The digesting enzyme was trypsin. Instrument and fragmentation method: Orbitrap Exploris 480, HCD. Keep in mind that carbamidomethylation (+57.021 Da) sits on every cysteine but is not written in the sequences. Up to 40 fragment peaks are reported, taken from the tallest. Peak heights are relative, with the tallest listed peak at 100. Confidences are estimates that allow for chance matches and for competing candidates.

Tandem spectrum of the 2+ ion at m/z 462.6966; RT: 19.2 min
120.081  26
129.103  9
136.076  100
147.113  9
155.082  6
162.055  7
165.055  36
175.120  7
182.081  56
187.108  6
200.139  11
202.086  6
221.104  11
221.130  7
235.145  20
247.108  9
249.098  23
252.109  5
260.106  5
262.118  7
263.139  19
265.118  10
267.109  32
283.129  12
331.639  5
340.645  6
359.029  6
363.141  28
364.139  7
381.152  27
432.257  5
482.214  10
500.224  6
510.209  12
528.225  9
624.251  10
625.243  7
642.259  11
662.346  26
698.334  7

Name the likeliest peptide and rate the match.
- EHNFNTY - firm

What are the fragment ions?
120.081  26 imm(F)
129.103  9 ?
136.076  100 imm(Y)
147.113  9 ?
155.082  6 ?
162.055  7 ?
165.055  36 ?
175.120  7 ?
182.081  56 y1
187.108  6 ?
200.139  11 ?
202.086  6 ?
221.104  11 ?
221.130  7 ?
235.145  20 ?
247.108  9 ?
249.098  23 b2-18
252.109  5 int(HN)
260.106  5 ?
262.118  7 int(NF)
263.139  19 ?
265.118  10 y2-18
267.109  32 b2
283.129  12 y2
331.639  5 ?
340.645  6 ?
359.029  6 ?
363.141  28 b3-18
364.139  7 ?
381.152  27 b3
432.257  5 ?
482.214  10 ?
500.224  6 a4
510.209  12 b4-18
528.225  9 b4
624.251  10 b5-18
625.243  7 b5-17
642.259  11 b5
662.346  26 ?
698.334  7 ?

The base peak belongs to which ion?
You are looking at imm(Y) at m/z 136.076, which corresponds to the immonium ion of tyrosine.

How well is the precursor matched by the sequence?
Using the theoretical m/z of 462.6959, one obtains an error of +1.4 ppm.

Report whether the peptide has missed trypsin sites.
The peptide contains none.

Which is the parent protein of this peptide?
Meprin A subunit beta (MEP1B, Q16820), residues 185 to 191.